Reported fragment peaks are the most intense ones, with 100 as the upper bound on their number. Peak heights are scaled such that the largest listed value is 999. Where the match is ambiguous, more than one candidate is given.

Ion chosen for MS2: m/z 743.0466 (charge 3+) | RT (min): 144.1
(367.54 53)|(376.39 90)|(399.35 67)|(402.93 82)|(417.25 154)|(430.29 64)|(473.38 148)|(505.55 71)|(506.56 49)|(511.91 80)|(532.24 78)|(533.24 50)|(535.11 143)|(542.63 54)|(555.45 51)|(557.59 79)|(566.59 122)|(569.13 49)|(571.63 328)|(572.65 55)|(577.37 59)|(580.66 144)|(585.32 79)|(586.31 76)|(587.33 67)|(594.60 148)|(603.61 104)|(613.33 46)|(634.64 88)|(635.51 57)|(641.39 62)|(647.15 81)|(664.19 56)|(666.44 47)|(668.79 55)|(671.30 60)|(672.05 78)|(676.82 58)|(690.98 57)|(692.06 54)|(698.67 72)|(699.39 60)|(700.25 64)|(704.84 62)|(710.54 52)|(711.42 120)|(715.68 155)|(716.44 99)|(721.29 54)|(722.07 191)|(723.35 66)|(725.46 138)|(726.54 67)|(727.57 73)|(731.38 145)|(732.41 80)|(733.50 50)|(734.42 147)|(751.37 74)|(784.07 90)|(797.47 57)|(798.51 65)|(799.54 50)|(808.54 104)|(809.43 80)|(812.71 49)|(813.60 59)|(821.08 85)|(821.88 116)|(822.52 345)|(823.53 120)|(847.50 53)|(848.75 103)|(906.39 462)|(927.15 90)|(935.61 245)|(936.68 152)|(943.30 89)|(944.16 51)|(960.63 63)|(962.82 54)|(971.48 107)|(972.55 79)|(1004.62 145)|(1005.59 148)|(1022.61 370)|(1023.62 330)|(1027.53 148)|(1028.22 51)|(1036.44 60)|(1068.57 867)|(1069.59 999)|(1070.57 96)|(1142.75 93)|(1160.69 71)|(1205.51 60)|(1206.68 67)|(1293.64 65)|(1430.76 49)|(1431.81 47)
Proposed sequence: [+229.1629]-ISAYSALSHPYFQ[+0.9840]DLER (0.95)
Mods: a TMT 6/10/11-plex tag on the N-terminus and deamidation on Q13
Formula: C99[13C]4H152N23[15N]O31
Backbone bonds with an ion: 12 of 16
Protein: Cyclin-dependent kinase 6 (CDK6, Q00534)
Residues: 289-305
Residues whose order the peaks leave open: A3-S5, L15-R17
Peak annotations: 1068.57 = y8+ | 906.39 = b14++ | 1022.61 = b8+ | 822.52 = b6+ | 571.63 = b9-H2O++ | 935.61 = b7+ | 417.25 = y3+ | 936.68 = b7+ 13C | 473.38 = a3+ | 1004.62 = b8-H2O+ | 580.66 = b9++ | 535.11 = y8++ | 823.53 = b6+ 13C | 971.48 = y7+ | 808.54 = y6+ | 603.61 = y9++ | 848.75 = b13++ | 376.39 = b5++ | 784.07 = b12++ | 943.30 = y16++ | 647.15 = y10++ | 511.91 = b8++ | 972.55 = y7+ 13C | 532.24 = y4+ | 399.35 = y3-H2O+ | 430.29 = b2+ | 1205.51 = y9+ | 710.54 = b11++

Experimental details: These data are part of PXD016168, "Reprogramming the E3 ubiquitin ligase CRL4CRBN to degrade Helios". This sample is of Homo sapiens origin. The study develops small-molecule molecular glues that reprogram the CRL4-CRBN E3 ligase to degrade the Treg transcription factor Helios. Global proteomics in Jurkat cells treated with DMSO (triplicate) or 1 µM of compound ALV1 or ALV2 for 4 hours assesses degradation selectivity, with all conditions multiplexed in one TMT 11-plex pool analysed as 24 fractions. The sample: run type: fraction series; strain: Jurkat; material: cells; health: T-cell acute lymphoblastic leukemia cell line; time: 4 hours; tmt channels: vehicle (DMSO) x3, ALV1 1 µM, ALV2 1 µM; fraction: 23. Proteolytic enzyme: trypsin. Peptides were fragmented with CID and the spectra were recorded on Orbitrap Fusion Lumos. Expect fragment mass errors of up to 0.5 m/z.